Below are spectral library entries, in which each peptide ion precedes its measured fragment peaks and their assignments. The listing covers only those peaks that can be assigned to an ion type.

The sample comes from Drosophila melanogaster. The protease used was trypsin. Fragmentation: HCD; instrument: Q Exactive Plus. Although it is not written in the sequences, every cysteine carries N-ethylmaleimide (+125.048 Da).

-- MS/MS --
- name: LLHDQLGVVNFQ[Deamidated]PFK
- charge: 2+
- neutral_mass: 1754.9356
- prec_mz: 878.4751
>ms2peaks
129.102	40.6 <y1-H2O>
130.086	15.5 <y1-NH3>
143.118	6.3 <int LG-CO>
147.113	31.5 <y1>
171.113	7.7 <int LG>
199.181	17.5 <a2>
217.134	9.1 <int PF-CO>
227.175	12.8 <b2>
242.150	9.0 <int QL>
245.129	11.7 <int PF>
253.093	25.5 <int HD>
294.182	8.9 <y2>
364.235	36.9 <b3>
381.152	6.8 <int HDQ>
391.234	69.1 <y3>
479.263	16.0 <b4>
494.237	9.2 <int LHDQ>
502.266	6.6 <y4-H2O>
520.277	9.5 <y4>
607.322	31.0 <b5>
667.346	7.4 <y5>
720.406	31.4 <b6>
756.879	15.4 <y13-NH3++>
765.392	100.0 <y13++>
777.429	8.1 <b7>
781.392	15.2 <y6>
821.936	8.1 <y14++>
869.967	15.7 <prec-NH3++>
876.497	14.7 <b8>
880.458	17.8 <y7>
975.564	11.6 <b9>
979.527	9.4 <y8>
1036.546	52.6 <y9>
1089.611	7.8 <b10>
1149.631	22.7 <y10>
1236.683	8.2 <b11>
1260.669	8.6 <y11-NH3>
1277.693	13.2 <y11>
1365.722	20.2 <b12>
1392.719	35.1 <y12>
Certainty: 0.99